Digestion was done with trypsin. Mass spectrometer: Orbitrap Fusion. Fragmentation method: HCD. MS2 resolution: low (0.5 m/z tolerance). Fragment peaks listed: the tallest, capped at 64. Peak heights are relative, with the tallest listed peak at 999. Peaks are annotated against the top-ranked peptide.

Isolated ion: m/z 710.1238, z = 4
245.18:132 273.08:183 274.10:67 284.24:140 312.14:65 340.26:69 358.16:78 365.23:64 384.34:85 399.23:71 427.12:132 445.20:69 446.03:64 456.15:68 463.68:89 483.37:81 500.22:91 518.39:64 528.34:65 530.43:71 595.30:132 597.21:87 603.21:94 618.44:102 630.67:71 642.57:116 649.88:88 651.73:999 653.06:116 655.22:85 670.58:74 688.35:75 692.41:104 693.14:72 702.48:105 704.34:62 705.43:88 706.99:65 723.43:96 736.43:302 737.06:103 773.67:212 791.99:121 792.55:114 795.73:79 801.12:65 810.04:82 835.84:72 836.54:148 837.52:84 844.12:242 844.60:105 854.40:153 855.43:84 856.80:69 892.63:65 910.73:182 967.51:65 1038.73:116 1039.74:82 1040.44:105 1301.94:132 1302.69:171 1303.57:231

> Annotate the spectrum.
530.43  y4
702.48  y6
773.67  y7
910.73  y8
456.15  y8++
603.21  y10++
1301.94  y11
651.73  y11++
736.43  y13++
844.12  y15++
365.23  b3
723.43  b7
967.51  b9
1038.73  b10
892.63  y8-H2O
618.44  b6-H2O
836.54  b8-H2O
837.52  b8-H2O 13C
1039.74  b10 13C

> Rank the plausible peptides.
* INHLASSMIALSQGIPFFHAGDEILR	99%

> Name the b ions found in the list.
b3, b7, b9 and b10.

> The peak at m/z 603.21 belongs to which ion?
Peak at m/z 603.21, assigned y10++: the last 10 residues (FFHAGDEILR), charge 2+.